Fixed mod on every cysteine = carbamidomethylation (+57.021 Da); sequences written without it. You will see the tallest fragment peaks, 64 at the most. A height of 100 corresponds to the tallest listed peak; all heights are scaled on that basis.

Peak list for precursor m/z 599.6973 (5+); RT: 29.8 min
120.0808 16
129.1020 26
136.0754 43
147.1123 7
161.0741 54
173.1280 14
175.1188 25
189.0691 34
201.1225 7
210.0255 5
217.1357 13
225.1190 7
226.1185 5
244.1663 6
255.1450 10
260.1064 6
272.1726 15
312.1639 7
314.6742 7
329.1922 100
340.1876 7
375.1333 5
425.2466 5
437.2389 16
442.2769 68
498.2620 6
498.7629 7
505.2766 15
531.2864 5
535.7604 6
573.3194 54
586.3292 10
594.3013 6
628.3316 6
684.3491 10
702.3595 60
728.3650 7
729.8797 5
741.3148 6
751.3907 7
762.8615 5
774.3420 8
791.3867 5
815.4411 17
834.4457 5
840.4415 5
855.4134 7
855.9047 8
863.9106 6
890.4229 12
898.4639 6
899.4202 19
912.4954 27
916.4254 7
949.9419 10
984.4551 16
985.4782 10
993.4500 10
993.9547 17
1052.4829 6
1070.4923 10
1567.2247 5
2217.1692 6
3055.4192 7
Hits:
- GMADQDGLKPTIDKPSEDSPPLEMLGPR (99%)
PTMs: none; Calculated monoisotopic mass: 2993.4474 Da; Error: +0.9 ppm; Cleavages seen: 14 of 27; Residues the ladder does not order: G1-M2, Q5-K9, P10-D18
Fragment annotation:
a2 161.0741
y1 175.1188
b2 189.0691
y2-17 255.1450
b3 260.1064
y2 272.1726
y3-17 312.1639
y3 329.1922
internal PLE 340.1876
b4 375.1333
y4-17 425.2466
internal PPLE 437.2389
y4 442.2769
y9^2 505.2766
y5 573.3194
y6-18 684.3491
y6 702.3595
y7 815.4411
y8 912.4954
b9 916.4254
b18^2 949.9419
b19-18^2 984.4551
b19^2 993.4500
b19^2 isotope 993.9547

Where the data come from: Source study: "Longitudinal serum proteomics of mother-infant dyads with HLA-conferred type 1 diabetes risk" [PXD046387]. Organism of origin: Homo sapiens. Sample details: material: cord blood serum; clinical group: HLA-conferred type 1 diabetes risk; time: birth. Digested with trypsin. These are HCD spectra acquired on Q Exactive HF.